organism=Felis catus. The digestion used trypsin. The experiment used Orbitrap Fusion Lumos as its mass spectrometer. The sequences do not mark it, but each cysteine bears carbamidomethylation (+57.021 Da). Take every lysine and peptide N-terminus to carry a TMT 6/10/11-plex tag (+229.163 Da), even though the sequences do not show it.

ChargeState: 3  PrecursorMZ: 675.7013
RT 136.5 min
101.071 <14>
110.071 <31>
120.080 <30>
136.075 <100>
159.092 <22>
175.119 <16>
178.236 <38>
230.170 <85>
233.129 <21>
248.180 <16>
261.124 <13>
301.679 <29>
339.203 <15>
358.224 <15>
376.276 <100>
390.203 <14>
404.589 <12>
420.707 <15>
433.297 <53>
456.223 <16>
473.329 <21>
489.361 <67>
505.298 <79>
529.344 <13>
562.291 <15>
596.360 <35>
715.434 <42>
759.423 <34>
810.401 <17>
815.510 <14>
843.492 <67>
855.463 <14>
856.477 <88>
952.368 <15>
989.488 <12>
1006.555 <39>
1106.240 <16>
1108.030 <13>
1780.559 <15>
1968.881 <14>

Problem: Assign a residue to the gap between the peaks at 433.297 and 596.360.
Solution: The gap amounts to 163.063; the matching residue is tyrosine (Y) at residue mass 163.063.

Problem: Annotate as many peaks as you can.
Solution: 136.075 Y immonium | 376.276 y1 | 856.477 y5 | 230.170 cleaved tag | 505.298 b3 | 843.492 b6 | 433.297 y2 | 715.434 b5 | 1006.555 b7 | 596.360 y3 | 759.423 y4 | 120.080 F immonium | 233.129 internal-YP-CO | 339.203 internal-PLQ | 101.071 Q immonium | 261.124 internal-YP

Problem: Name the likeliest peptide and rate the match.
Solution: AGFPLQYYPYYGK
Match confidence: confident

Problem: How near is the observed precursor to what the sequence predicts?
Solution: Expected m/z 675.7011; deviation +0.4 ppm.

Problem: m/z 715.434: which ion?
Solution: The peak at m/z 715.434 is b5: the first 5 residues (AGFPL), charge 1+.

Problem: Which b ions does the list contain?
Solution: b3, b5, b6 and b7.

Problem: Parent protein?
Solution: Sodium/potassium-transporting ATPase subunit beta (ATP1B1, A0ABI7W9M3), residues 236 to 248.